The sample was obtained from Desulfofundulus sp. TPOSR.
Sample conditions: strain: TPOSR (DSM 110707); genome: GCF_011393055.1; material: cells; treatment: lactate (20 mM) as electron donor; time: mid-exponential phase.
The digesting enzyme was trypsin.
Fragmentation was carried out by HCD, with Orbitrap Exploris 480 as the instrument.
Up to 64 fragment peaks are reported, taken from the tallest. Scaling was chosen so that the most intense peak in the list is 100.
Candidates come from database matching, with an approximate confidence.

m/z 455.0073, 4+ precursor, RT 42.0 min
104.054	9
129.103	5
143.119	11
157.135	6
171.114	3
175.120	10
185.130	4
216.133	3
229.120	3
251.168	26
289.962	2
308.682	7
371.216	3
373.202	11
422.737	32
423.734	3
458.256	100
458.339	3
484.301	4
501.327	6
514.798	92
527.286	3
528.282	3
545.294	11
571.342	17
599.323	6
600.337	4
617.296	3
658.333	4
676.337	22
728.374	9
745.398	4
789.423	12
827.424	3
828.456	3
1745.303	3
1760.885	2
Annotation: no assignments
Sequences that fit: none found
Precursor neutral mass: 1816.000 Da